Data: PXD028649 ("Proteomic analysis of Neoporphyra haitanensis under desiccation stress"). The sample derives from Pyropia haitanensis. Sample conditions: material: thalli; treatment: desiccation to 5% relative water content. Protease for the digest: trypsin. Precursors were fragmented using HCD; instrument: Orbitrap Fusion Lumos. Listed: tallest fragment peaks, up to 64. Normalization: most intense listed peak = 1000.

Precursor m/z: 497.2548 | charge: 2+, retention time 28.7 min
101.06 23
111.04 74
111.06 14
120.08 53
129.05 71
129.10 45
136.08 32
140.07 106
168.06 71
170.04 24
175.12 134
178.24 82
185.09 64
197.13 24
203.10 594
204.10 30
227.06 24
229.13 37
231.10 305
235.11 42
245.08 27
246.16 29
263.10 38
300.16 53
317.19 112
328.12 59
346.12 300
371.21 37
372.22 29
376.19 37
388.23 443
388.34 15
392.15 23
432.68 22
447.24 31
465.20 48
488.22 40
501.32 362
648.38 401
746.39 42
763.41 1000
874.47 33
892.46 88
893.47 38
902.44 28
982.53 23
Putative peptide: TEDFLAAAR
Certainty: 99%
Other contenders: nothing close
Calculated mass: 992.4927 Da; Precursor error: +2.4 ppm; Explained intensity: 82%; From protein: Uncharacterized protein (I4F81_005985, A0ACC3BZZ0); Location: 384-392; Precursor neutral mass: 992.495 Da; Order taken from the database: none
Peak identities:
mz,ion
763.41,y7
203.10,a2
388.23,y4
648.38,y6
501.32,y5
231.10,b2
346.12,b3
175.12,y1
317.19,y3
892.46,y8
328.12,b3-18
120.08,imm F
300.16,y3-17
746.39,y7-17
235.11,int(DF-28)
263.10,int(DF)
376.19,int(DFL)
229.13,y2-17
371.21,y4-17
204.10,a2 M+1
246.16,y2
245.08,int(ED)
227.06,int(ED-18)
392.15,int(EDF)